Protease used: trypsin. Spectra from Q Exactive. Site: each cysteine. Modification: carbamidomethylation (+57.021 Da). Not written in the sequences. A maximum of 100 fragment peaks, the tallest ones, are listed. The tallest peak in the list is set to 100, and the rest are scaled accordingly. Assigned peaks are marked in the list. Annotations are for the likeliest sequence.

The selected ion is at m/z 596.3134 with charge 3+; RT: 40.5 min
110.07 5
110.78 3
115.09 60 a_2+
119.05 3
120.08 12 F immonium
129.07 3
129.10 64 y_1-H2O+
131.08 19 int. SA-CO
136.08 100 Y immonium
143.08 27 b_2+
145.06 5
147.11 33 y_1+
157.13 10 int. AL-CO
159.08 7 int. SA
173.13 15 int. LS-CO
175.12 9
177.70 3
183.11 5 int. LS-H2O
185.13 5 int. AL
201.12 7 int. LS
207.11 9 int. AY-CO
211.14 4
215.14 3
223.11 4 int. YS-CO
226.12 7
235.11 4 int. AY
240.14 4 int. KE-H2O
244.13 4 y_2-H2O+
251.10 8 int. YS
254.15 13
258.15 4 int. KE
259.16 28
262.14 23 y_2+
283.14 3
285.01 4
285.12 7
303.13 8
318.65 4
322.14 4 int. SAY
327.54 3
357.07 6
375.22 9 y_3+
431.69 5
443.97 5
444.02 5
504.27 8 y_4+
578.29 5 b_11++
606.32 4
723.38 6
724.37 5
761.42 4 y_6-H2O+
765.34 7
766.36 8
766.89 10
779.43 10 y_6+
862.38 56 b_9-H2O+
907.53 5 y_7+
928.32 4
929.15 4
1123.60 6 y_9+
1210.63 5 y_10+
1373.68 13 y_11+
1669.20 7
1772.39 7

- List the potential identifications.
  AALSAYSTDKFKELDK
Match confidence: 99%

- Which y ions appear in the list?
  y1, y2, y3, y4, y6, y7, y9, y10 and y11.

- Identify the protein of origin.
  Transcription elongation factor GreA (greA, A0A0B7GV08, Treponema phagedenis), residues 21 to 36.